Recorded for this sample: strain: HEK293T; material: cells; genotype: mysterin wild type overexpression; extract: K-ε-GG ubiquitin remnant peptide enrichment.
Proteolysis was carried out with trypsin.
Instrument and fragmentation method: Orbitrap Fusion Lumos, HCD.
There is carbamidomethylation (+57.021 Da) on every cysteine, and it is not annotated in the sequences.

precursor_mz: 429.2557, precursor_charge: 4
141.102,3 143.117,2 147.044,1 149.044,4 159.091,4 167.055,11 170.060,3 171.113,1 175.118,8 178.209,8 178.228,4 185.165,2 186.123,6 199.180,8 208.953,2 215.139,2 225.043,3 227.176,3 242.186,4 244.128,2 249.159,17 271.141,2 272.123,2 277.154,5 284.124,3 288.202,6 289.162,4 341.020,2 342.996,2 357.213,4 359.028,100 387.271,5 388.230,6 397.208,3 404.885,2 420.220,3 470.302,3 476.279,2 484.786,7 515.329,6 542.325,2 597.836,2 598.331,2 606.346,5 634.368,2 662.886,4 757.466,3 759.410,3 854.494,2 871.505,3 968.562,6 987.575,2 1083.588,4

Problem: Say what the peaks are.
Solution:
ion	m/z
y1	175.118
y2	288.202
y3	387.271
y4	515.329
y5	757.466
y6	871.505
y7	968.562
y7++	484.786
y8	1083.588
y9++	606.346
y10++	662.886
b2	277.154
y9-NH3++	597.836
a2	249.159
int(LKD)	357.213

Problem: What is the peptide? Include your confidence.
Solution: YLILKDPNK[+114.0429]QVIR, 99%

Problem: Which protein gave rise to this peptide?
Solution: Eukaryotic translation initiation factor 3 subunit D (EIF3D, O15371), residues 506 to 518.

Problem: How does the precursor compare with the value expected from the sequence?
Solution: The expected m/z is 429.2557, making the error 0.0 ppm.

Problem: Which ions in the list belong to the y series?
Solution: y1, y2, y3, y4, y5, y6, y7, y8, y9 and y10.